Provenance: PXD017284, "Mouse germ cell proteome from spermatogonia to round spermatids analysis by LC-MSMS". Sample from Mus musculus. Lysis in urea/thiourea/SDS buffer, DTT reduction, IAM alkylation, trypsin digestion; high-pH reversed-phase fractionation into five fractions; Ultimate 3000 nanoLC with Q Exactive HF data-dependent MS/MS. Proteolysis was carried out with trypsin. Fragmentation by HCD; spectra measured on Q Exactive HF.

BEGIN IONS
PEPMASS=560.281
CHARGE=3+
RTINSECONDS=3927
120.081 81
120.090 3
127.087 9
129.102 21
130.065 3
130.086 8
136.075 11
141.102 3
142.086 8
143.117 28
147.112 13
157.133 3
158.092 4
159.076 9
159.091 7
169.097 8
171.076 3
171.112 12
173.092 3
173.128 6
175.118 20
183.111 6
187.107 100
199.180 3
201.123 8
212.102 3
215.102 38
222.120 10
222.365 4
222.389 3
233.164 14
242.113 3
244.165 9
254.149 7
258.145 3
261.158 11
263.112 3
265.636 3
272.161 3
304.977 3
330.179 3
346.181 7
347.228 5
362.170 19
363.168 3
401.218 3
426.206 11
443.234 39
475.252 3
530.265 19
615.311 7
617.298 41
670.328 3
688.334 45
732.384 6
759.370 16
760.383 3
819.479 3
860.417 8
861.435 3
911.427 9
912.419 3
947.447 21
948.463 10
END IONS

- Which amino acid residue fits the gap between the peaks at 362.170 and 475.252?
  The gap is 113.082, which matches leucine or isoleucine (L/I), residue mass 113.084.

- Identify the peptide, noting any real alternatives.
  DVFLSAVSTAASSPGNR
Posterior probability: 99%

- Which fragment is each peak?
  120.081 → Imm-F
143.117 → int AV-CO
158.092 → y(1)-NH3
159.076 → int SA
171.112 → int AV
173.092 → int TA
173.128 → int LS-CO
175.118 → y(1)
183.111 → int LS-H2O
187.107 → a(2)
201.123 → int LS
215.102 → b(2)
222.120 → y(4)++
233.164 → int FL-CO
242.113 → int SPG
254.149 → int LSA-H2O
258.145 → int SAV
261.158 → int FL
265.636 → y(5)++
272.161 → int LSA
346.181 → y(3)
362.170 → b(3)
426.206 → y(4)-NH3
443.234 → y(4)
475.252 → b(4)
530.265 → y(5)
615.311 → b(6)-H2O
617.298 → y(6)
670.328 → y(7)-H2O
688.334 → y(7)
732.384 → b(7)
759.370 → y(8)
860.417 → y(9)
947.447 → y(10)

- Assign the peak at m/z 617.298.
  It is y(6) at m/z 617.298: the last 6 residues (SSPGNR), charge 1+.

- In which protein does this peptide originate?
  Tudor domain-containing protein 7 (Tdrd7, Q8K1H1), residues 835 to 851.

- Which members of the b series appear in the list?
  b2, b3, b4 and b7.